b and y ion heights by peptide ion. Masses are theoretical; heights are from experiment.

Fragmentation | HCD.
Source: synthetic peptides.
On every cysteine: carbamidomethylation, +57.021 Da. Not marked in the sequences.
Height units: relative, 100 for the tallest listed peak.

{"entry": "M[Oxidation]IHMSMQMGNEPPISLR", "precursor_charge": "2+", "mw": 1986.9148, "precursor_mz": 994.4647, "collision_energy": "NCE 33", "mz_values": [175.119, 398.186, 682.425, 982.532, 1372.671, 1459.703, 1590.744], "intensity_values": [95, 27, 100, 33, 27, 65, 23], "annotation": ["y1+", "b3+", "y6+", "y9+", "y12+", "y13+", "y14+"]}

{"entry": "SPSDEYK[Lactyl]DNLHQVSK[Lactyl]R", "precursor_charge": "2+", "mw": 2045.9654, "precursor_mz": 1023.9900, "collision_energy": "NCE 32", "mz_values": [175.119, 185.092, 272.124, 375.235, 387.151, 462.267, 516.194, 561.336, 679.257, 684.865, 689.394, 766.397, 826.453, 830.918, 879.373, 888.432, 931.948, 939.537, 994.400, 1053.580, 1168.607, 1221.527, 1358.586, 1368.723, 1486.645, 1531.786, 1585.713, 1660.829, 1672.745, 1862.888, 1872.861], "intensity_values": [74, 21, 5, 28, 5, 45, 21, 59, 4, 2, 80, 9, 100, 26, 19, 39, 16, 2, 21, 16, 30, 2, 3, 13, 10, 28, 15, 4, 4, 10, 2], "annotation": ["y1+", "b2+", "b3+", "y2+", "b4+", "y3+", "b5+", "y4+", "b6+", "y10++", "y5+", "y11++", "y6+", "y12++", "b7+", "y13++", "y14++", "y7+", "b8+", "y8+", "y9+", "b10+", "b11+", "y10+", "b12+", "y11+", "b13+", "y12+", "b14+", "y14+", "b15+"]}

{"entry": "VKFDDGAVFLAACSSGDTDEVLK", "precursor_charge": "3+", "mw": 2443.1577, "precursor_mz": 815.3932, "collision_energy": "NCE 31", "mz_values": [147.113, 228.171, 260.197, 359.265, 375.239, 416.714, 488.308, 490.266, 605.766, 641.285, 704.383, 733.346, 733.352, 819.409, 832.420, 876.431, 920.443, 963.463, 979.488, 1043.457, 1050.495, 1092.572, 1163.609, 1210.526, 1234.647, 1281.563], "intensity_values": [51, 18, 8, 15, 4, 2, 5, 5, 28, 13, 22, 16, 16, 13, 41, 35, 2, 41, 100, 7, 55, 25, 4, 18, 7, 48], "annotation": ["y1+", "b2+", "y2+", "y3+", "b3+", "b8++", "y4+", "b4+", "y11++", "y12++", "y6+", "y14++", "b7+", "y7+", "b8+", "y8+", "y18++", "y9+", "b9+", "b20++", "y10+", "b10+", "b11+", "y11+", "b12+", "y12+"]}

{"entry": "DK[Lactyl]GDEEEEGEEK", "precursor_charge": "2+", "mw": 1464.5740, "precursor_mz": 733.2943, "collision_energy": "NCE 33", "mz_values": [147.113, 276.155, 316.150, 373.172, 405.198, 462.219, 488.199, 591.262, 660.242, 675.781, 720.305, 849.347, 978.390, 1093.417, 1150.438], "intensity_values": [11, 11, 28, 11, 2, 21, 5, 13, 3, 4, 12, 15, 18, 12, 100], "annotation": ["y1+", "y2+", "b2+", "b3+", "y3+", "y4+", "b4+", "y5+", "b11++", "y11++", "y6+", "y7+", "y8+", "y9+", "y10+"]}

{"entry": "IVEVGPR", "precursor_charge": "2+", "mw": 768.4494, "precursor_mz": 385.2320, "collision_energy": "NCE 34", "mz_values": [175.119, 213.160, 272.172, 329.193, 342.202, 428.262, 557.304, 656.373], "intensity_values": [66, 15, 9, 20, 2, 49, 100, 41], "annotation": ["y1+", "b2+", "y2+", "y3+", "b3+", "y4+", "y5+", "y6+"]}

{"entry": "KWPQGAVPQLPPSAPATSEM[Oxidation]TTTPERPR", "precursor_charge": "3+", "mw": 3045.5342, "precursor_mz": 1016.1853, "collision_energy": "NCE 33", "mz_values": [175.119, 272.172, 315.182, 428.273, 767.420, 971.470, 1028.012, 1105.615, 1140.568, 1190.102, 1254.132, 1366.687], "intensity_values": [24, 12, 7, 6, 16, 53, 11, 6, 100, 11, 18, 30], "annotation": ["y1+", "y2+", "b2+", "y3+", "b7+", "y18++", "y19++", "b10+", "y21++", "y22++", "y24++", "y26++"]}

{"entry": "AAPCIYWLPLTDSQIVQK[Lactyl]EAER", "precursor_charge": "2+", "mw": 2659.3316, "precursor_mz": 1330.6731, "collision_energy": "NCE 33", "mz_values": [143.081, 175.119, 240.134, 304.162, 375.199, 504.241, 704.357, 832.416, 843.439, 931.484, 1044.568, 1172.627, 1259.659, 1374.686, 1475.734, 1588.818, 1685.870, 1798.954, 1985.034], "intensity_values": [1, 6, 1, 1, 6, 4, 5, 7, 1, 8, 4, 2, 24, 7, 7, 3, 100, 17, 6], "annotation": ["b2+", "y1+", "b3+", "y2+", "y3+", "y4+", "y5+", "y6+", "y14++", "y7+", "y8+", "y9+", "y10+", "y11+", "y12+", "y13+", "y14+", "y15+", "y16+"]}

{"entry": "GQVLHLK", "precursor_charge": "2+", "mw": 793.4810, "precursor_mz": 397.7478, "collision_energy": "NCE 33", "mz_values": [147.113, 186.087, 260.197, 285.156, 397.256, 510.340], "intensity_values": [81, 7, 63, 45, 100, 95], "annotation": ["y1+", "b2+", "y2+", "b3+", "y3+", "y4+"]}

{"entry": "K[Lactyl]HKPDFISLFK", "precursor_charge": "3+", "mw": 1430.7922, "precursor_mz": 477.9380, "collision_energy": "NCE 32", "mz_values": [147.113, 169.595, 204.136, 233.642, 247.652, 294.181, 304.194, 338.182, 339.682, 407.265, 413.216, 435.242, 466.277, 469.758, 483.768, 494.297, 513.274, 547.816, 569.816, 607.381, 616.345, 643.351, 678.357, 754.450, 825.425, 869.477, 938.509, 966.529, 1025.542, 1138.625], "intensity_values": [100, 3, 2, 5, 3, 47, 10, 61, 25, 16, 26, 4, 20, 3, 10, 83, 37, 9, 6, 26, 24, 2, 18, 21, 23, 6, 4, 10, 8, 7], "annotation": ["y1+", "b2++", "y3++", "b3++", "y4++", "y2+", "y5++", "b2+", "b5++", "y3+", "b6++", "y7++", "b3+", "b7++", "y8++", "y4+", "b8++", "y9++", "b9++", "y5+", "y10++", "b10++", "b5+", "y6+", "b6+", "y7+", "b7+", "y8+", "b8+", "b9+"]}

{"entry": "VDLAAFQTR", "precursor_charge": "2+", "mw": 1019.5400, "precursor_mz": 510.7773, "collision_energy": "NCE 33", "mz_values": [175.119, 215.103, 276.150, 276.167, 311.669, 328.187, 399.224, 404.225, 470.261, 551.294, 622.331, 693.368, 745.388, 806.452, 921.479], "intensity_values": [32, 33, 1, 5, 1, 17, 3, 10, 1, 43, 100, 95, 8, 49, 41], "annotation": ["y1+", "b2+", "y4++", "y2+", "y5++", "b3+", "b4+", "y3+", "b5+", "y4+", "y5+", "y6+", "b7+", "y7+", "y8+"]}